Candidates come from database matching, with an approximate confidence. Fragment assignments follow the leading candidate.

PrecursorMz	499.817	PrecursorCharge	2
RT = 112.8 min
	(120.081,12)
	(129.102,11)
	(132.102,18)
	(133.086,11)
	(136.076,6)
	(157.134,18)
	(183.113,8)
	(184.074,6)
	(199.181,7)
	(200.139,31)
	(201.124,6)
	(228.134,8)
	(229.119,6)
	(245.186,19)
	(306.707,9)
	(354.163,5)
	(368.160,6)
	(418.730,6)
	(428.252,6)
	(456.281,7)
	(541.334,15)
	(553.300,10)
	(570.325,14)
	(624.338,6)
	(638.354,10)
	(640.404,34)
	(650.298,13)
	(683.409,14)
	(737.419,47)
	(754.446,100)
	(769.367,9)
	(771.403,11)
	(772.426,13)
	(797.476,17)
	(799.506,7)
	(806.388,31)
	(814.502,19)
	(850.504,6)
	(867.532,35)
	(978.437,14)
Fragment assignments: 132.10 is y1 +I, 245.19 is y2 +L, 814.50 is y7, 428.25 is b4, 541.33 is b5 +L, 640.40 is b6 +V, 754.45 is b7 +N, 867.53 is b8 +L, 797.48 is y7-NH3, 737.42 is b7-NH3, 850.50 is b8-NH3, 157.13 is a2, 200.14 is NL-CO internal, 201.12 is DL-CO internal, 228.13 is NL internal, 229.12 is DL internal, 456.28 is KDLV internal
Match: ALKDLVNLI
Est. probability: 99%
Modifications: none
Calculated mass: 997.6172 Da
Intensity explained: 62%
Source protein: WD repeat and FYVE domain-containing protein 3 (WDFY3, Q8IZQ1)
Measured neutral mass: 997.619 Da
Residues the ladder does not order: A1-L2, K3-D4

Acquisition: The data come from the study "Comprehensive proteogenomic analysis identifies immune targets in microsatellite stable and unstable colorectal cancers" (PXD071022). Material from Homo sapiens was analysed. Experimental condition: material: primary tumor tissue (colon); clinical group: colorectal adenocarcinoma; extract: HLA class I peptides (W6/32 immunoprecipitation). Digestion: none; peptides measured without protease treatment. Instrument of acquisition: Orbitrap Ascend.